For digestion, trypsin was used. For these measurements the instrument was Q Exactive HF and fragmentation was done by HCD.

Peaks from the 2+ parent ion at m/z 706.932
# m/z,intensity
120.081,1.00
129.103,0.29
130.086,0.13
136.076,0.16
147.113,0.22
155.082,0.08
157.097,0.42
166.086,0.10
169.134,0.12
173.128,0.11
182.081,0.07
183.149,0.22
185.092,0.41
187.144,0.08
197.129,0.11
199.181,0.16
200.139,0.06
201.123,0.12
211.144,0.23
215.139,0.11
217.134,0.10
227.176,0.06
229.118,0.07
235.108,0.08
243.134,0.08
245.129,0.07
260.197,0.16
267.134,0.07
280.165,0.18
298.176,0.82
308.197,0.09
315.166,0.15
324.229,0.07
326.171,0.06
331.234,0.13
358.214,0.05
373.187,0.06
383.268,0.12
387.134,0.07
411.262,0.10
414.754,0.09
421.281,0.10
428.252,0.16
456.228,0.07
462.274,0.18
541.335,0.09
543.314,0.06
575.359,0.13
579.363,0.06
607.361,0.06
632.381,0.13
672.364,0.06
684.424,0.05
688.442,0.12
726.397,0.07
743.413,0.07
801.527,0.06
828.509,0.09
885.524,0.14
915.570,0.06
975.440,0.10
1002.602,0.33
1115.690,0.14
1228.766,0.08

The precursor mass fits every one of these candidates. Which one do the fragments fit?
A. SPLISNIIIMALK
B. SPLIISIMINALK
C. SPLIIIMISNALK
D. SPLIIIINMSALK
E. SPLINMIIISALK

Candidate A: SPLISNIIIMALK. Matched b and y ions stand at 14 for A, 9 for B, 9 for C, 9 for D and 9 for E.

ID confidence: almost certain, 99%
Peak annotations: 129.103 y1-H2O; 130.086 y1-NH3; 147.113 y1; 157.097 a2; 185.092 b2; 260.197 y2; 280.165 b3-H2O; 298.176 b3; 315.166 internal ISN; 324.229 internal PLI; 331.234 y3; 358.214 internal IIM; 383.268 a4; 411.262 b4; 428.252 internal LISN; 462.274 y4; 575.359 y5; 688.442 y6; 801.527 y7; 915.570 y8; 1002.602 y9; 1115.690 y10; 1228.766 y11